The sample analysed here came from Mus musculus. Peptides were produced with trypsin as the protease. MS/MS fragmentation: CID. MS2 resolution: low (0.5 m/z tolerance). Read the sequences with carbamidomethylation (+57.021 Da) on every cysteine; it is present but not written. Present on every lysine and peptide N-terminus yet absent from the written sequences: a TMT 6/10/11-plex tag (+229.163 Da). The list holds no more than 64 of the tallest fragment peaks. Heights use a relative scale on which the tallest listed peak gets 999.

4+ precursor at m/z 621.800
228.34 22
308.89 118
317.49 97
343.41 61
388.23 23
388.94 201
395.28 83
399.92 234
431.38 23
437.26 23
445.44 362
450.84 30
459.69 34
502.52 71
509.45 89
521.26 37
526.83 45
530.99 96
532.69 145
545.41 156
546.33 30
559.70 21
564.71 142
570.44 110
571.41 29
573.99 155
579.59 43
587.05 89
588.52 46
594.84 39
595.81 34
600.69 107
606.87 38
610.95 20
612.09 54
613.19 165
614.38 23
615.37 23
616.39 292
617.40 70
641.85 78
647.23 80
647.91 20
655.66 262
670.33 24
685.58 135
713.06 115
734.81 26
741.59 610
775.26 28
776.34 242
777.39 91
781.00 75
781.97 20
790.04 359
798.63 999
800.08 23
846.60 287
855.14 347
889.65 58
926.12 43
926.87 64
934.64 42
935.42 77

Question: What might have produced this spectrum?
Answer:
  TTLACLNGDYEVEPGHGHER - 99%

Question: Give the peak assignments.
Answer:
m/z 308.89: b4^2+
m/z 388.94: b5^2+
m/z 395.28: y7^2+
m/z 445.44: b6^2+
m/z 509.45: y9^2+
m/z 530.99: b8^2+
m/z 532.69: y14^3+
m/z 545.41: b3
m/z 546.33: b3 M+1
m/z 570.44: y15^3+
m/z 573.99: y10^2+
m/z 616.39: b4
m/z 617.40: b4 M+1
m/z 655.66: y11^2+
m/z 713.06: y12^2+
m/z 741.59: y13^2+
m/z 776.34: b5
m/z 777.39: b5 M+1
m/z 798.63: y14^2+
m/z 855.14: y15^2+
m/z 889.65: b6